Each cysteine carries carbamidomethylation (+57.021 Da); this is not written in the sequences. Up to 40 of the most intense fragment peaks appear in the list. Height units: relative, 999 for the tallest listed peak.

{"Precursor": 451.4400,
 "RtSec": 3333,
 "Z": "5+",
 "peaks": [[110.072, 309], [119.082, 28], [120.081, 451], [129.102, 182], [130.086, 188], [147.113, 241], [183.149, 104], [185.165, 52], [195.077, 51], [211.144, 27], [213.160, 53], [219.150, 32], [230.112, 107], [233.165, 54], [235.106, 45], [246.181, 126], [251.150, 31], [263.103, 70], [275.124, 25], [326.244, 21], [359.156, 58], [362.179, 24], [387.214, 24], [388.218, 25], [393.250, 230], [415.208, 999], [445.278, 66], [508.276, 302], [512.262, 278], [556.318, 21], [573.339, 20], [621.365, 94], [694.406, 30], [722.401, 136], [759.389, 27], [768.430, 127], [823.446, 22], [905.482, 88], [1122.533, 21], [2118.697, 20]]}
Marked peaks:
147.113 → y1
246.181 → y2
393.250 → y3
508.276 → y4
621.365 → y5
768.430 → y6
905.482 → y7
129.102 → y1-H2O
130.086 → y1-NH3
415.208 → b3-H2O
512.262 → b4-H2O
722.401 → b6-H2O
823.446 → b7-H2O
183.149 → internal PI-CO
211.144 → internal PI
230.112 → internal TQ
235.106 → internal DF-CO
251.150 → internal IH
263.103 → internal DF
275.124 → internal HH
359.156 → internal TQE
110.072 → imm. H
120.081 → imm. F
Sequence: Q[Deamidated]FRPPITQEIHHFLDFVK
Match probability: 0.65
Lower-ranked matches: QFRPPITQ[Deamidated]EIHHFLDFVK, probability 0.15
Same sequence; the site is what is uncertain.
Protein match: Transformation/transcription domain-associated protein (TRRAP, Q9Y4A5); Position in protein: 142-159; Species: Homo sapiens

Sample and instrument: The sample derives from Homo sapiens. Digest: trypsin. Fragmentation mode: HCD.